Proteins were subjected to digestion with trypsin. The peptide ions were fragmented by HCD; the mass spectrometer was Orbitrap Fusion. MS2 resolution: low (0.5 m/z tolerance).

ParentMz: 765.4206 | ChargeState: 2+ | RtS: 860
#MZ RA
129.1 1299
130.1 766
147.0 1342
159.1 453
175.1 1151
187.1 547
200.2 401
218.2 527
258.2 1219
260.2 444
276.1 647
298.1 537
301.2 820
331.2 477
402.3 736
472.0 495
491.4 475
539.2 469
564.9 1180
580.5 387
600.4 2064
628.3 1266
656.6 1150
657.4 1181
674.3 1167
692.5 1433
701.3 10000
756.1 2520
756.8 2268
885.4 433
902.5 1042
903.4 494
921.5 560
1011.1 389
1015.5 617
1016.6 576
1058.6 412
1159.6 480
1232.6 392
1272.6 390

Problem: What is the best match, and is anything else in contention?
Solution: {"AWLTHRHPEALAK": "almost certain, 99%"}

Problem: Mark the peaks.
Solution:
m/z 147.0: y1 +K
m/z 218.2: y2 +A
m/z 331.2: y3 +L
m/z 402.3: y4 +A
m/z 628.3: y6 +PE
m/z 921.5: y8 +RH
m/z 1058.6: y9 +H
m/z 1159.6: y10 +T
m/z 580.5: y10^2
m/z 1272.6: y11 +L
m/z 258.2: b2 +AW
m/z 902.5: b7
m/z 564.9: b9^2 +PE
m/z 600.4: b10^2 +A
m/z 692.5: b12^2 +LA
m/z 129.1: y1-H2O
m/z 200.2: y2-H2O
m/z 885.4: b7-NH3
m/z 756.1: precursor-H2O^2
m/z 159.1: W immonium

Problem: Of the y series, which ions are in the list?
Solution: y1, y2, y3, y4, y6, y8, y9, y10 and y11.

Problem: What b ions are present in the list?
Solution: b2, b7, b9, b10 and b12.